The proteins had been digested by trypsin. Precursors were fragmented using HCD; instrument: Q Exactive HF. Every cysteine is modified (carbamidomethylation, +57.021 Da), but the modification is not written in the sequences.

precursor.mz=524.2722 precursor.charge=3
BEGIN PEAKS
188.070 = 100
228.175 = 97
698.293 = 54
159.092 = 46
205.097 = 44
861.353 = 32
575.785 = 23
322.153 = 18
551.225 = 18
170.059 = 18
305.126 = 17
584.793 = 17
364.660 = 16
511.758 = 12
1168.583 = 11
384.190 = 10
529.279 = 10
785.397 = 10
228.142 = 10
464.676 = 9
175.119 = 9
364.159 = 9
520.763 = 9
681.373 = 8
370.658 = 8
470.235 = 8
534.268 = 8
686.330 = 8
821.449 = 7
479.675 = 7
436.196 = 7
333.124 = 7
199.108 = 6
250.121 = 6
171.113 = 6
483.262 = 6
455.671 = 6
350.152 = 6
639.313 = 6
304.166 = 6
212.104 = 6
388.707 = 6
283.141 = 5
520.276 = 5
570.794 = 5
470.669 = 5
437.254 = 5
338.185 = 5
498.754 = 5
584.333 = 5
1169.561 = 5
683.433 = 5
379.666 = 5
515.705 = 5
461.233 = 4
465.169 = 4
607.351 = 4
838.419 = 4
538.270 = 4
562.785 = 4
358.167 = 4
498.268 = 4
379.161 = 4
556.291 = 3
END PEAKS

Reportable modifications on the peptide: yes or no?
Modifications to report: none.

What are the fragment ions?
y1 at 205.097; y2 at 304.166; b2 at 199.108; b4 at 384.190; b5 at 483.262; b8 2+ at 388.707; b9 2+ at 470.235; b10 2+ at 520.763; b11 at 1168.583; b11 2+ at 584.793; b9-H2O 2+ at 461.233; b10-H2O 2+ at 511.758; b11-H2O 2+ at 575.785; a2 at 171.113; internal PNA at 283.141; Imm-W at 159.092

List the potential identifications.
{"TPNAVVGHYTQVVW": "99%"}

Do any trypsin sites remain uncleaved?
None.